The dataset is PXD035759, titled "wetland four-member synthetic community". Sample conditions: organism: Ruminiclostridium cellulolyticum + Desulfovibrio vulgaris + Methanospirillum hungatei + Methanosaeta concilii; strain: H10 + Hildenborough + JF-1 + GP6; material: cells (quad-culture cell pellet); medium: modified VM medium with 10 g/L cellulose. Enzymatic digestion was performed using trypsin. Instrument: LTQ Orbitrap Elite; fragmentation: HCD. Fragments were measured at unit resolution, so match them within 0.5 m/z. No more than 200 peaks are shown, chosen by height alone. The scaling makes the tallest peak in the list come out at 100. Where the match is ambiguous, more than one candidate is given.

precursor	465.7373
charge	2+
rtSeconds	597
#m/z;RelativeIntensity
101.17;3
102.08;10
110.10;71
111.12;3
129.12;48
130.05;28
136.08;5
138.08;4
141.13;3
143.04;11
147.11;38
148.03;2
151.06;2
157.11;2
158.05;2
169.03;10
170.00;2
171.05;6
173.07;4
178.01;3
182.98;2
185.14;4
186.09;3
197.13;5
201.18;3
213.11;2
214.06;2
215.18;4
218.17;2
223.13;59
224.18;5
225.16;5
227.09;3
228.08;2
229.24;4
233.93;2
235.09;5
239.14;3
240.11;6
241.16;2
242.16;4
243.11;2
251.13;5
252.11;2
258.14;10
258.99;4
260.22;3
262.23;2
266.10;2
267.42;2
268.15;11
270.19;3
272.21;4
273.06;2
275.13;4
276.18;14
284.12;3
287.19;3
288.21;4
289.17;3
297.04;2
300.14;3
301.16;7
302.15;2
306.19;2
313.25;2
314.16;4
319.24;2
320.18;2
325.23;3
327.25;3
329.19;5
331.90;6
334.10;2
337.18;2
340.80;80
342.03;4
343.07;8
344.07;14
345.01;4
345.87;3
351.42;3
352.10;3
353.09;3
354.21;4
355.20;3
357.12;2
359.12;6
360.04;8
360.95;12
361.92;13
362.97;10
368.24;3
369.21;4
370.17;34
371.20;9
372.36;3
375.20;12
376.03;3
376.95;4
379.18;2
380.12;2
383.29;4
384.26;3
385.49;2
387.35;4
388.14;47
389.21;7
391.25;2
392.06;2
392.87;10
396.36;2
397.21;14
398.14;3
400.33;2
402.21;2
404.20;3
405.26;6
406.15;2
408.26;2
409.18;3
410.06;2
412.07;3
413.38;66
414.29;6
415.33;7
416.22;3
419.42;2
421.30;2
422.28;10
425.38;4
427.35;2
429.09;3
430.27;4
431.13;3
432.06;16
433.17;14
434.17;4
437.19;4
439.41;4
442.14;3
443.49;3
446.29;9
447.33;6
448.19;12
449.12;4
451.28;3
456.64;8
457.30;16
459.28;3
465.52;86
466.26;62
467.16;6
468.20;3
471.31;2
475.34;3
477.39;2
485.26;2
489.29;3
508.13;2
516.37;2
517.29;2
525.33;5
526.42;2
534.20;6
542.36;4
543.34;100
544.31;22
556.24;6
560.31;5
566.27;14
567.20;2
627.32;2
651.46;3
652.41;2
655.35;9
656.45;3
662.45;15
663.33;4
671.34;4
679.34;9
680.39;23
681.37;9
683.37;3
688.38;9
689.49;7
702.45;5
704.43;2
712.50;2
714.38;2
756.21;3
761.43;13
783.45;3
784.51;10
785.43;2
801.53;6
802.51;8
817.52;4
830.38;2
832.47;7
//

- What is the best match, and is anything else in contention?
  SYHPAVEK
Match confidence: very strong, 99%

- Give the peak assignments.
  110.10: imm(H); 129.12: y1-18; 136.08: imm(Y); 147.11: y1; 223.13: a2; 251.13: b2; 258.14: y2-18; 276.18: y2; 340.80: y6(2+); 370.17: b3-18; 371.20: b3-18+i; 375.20: y3; 376.03: y3+i; 388.14: b3; 389.21: b3+i; 392.87: b7(2+); 422.28: y7(2+); 446.29: y4; 456.64: prec-18(2+); 485.26: b4; 543.34: y5; 544.31: y5+i; 556.24: b5; 655.35: b6; 656.45: b6+i; 680.39: y6; 681.37: y6+i; 784.51: b7; 785.43: b7+i

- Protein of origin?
  Elongation factor G (Ccel_2879, B8I873, Ruminiclostridium cellulolyticum), residues 529 to 536.

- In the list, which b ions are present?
  b2, b3, b4, b5, b6 and b7.